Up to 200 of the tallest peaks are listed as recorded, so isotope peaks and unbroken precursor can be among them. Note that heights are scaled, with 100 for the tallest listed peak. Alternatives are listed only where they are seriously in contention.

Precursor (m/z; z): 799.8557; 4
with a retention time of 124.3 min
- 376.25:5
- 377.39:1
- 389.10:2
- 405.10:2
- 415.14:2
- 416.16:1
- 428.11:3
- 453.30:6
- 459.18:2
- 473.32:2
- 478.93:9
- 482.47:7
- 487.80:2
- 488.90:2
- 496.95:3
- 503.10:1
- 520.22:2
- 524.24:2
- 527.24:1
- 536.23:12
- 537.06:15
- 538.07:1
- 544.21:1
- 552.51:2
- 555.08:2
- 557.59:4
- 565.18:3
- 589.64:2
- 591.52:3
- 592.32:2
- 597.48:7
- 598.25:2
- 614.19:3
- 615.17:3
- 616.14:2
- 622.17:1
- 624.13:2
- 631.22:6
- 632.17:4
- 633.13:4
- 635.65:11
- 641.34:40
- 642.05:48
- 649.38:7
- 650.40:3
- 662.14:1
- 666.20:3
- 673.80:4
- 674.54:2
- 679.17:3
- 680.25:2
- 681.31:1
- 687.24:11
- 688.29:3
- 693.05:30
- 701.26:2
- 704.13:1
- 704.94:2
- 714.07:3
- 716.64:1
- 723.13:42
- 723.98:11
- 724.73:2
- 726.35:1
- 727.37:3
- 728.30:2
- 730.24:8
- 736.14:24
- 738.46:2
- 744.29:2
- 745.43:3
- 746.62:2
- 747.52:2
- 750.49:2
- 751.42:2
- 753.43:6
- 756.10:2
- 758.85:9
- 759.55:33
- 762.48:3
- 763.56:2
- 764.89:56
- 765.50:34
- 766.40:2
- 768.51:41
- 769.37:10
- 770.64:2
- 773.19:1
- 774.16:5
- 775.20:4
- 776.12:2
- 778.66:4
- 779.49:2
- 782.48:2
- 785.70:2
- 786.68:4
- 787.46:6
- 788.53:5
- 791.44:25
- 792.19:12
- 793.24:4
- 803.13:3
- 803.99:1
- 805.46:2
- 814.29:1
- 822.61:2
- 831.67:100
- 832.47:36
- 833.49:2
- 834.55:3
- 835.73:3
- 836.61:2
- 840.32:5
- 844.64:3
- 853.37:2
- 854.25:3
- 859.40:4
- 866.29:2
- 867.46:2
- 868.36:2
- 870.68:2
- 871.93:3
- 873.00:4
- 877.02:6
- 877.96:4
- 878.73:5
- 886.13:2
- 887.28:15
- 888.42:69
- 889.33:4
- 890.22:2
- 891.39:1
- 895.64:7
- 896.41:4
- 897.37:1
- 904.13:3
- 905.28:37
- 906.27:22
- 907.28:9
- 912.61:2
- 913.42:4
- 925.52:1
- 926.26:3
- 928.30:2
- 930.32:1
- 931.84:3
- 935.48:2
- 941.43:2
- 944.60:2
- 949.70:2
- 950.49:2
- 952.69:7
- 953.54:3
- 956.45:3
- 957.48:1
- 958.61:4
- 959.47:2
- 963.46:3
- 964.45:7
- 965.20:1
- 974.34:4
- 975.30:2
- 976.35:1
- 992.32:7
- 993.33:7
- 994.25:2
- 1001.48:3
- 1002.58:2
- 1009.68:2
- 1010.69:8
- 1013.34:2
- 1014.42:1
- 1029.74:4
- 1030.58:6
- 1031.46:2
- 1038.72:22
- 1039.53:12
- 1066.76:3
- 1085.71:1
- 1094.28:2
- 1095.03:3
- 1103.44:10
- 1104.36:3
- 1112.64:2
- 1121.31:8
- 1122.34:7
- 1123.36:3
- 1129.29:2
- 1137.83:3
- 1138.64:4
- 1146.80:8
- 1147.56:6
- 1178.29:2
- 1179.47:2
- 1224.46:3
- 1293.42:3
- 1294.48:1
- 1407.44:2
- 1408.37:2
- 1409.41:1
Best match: C[+57.0215]EDC[+57.0215]GGLLSEGDNQGC[+57.0215]YPLDGHILC[+57.0215]K[+229.1629] [99%]
Chemical formula: C128[13C]4H207N36[15N]O47S4; Matched intensity: 41%; Backbone bonds with an ion: 15 of 25; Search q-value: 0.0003; Source protein: Lipoma-preferred partner (LPP, Q93052); Position in protein: 569-594; Protein's organism: Homo sapiens
Fragment assignments:
* 376.25 = y_1
* 377.39 = y_1 M+1
* 405.10 = b_3
* 478.93 = y_6^2
* 536.23 = y_2
* 537.06 = a_4
* 565.18 = b_4
* 635.65 = y_14^3
* 641.34 = y_9^2
* 649.38 = y_3
* 650.40 = y_3 M+1
* 679.17 = b_6
* 693.05 = y_16^3
* 723.13 = y_10^2
* 759.55 = b_14-H2O^2
* 762.48 = y_4
* 763.56 = y_4 M+1
* 764.89 = y_18^3
* 768.51 = b_14^2
* 831.67 = y_12^2
* 887.28 = b_8-H2O
* 905.28 = b_8
* 906.27 = b_8 M+1
* 956.45 = y_6
* 957.48 = y_6 M+1
* 992.32 = b_9
* 1038.72 = y_16^2
* 1103.44 = b_10-H2O or y_17^2
* 1293.42 = b_12
* 1294.48 = b_12 M+1

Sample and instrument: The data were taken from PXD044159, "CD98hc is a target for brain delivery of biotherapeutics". In terms of species, the sample is from Homo sapiens. The sample was digested using trypsin. Recorded with CID fragmentation (instrument: Orbitrap Fusion). Expect fragment mass errors of up to 0.5 m/z.